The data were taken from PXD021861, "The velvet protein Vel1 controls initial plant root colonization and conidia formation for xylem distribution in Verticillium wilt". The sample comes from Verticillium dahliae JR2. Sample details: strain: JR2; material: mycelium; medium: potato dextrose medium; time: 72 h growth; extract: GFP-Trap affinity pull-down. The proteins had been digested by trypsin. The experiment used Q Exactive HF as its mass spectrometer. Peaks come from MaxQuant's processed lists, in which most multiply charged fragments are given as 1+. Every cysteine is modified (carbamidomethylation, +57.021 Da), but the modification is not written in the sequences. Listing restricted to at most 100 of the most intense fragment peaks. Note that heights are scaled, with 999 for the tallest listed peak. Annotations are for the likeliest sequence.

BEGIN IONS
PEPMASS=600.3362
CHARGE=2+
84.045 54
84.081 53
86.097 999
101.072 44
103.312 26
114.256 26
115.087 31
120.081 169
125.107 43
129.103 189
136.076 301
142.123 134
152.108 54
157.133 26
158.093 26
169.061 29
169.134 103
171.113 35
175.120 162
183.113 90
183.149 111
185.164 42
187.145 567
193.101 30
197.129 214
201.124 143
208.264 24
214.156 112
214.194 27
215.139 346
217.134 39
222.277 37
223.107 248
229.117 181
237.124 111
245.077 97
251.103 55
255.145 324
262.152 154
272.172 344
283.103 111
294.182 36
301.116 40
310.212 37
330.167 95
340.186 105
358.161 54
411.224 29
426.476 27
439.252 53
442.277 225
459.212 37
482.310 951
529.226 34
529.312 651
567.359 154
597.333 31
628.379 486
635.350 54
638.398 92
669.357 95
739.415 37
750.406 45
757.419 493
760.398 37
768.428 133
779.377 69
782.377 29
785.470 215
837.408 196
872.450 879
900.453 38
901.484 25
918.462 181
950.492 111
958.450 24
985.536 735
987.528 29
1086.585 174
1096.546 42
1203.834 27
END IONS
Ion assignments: [(175.12, "y(1) +R"), (272.17, "y(2) +P"), (442.28, "y(4) +GL"), (529.31, "y(5) +S"), (628.38, "y(6) +V"), (757.42, "y(7) +E"), (872.45, "y(8) +D"), (985.54, "y(9) +L"), (1086.59, "y(10) +T"), (215.14, "b(2) +LT"), (158.09, "y(1)-NH3"), (255.15, "y(2)-NH3"), (739.42, "y(7)-H2O"), (197.13, "b(2)-H2O"), (310.21, "b(3)-H2O"), (187.15, "a(2)"), (171.11, "internal-GL"), (201.12, "internal-LD-CO"), (229.12, "internal-LD"), (245.08, "internal-DE"), (330.17, "internal-TLD"), (358.16, "internal-LDE"), (459.21, "internal-TLDE"), (84.05, "E-H2O immonium"), (86.10, "L/I immonium")]
Peptide: LTLDEVSGLPR
Confidence: 99%
Lower-ranked matches: none close
Elemental formula: C52H90N14O18 | Monoisotopic mass: 1198.6558 Da | Explained intensity: 58% | Protein's organism: Verticillium dahliae | Precursor neutral mass: 1198.658 Da | Residues the ladder does not order: G8-L9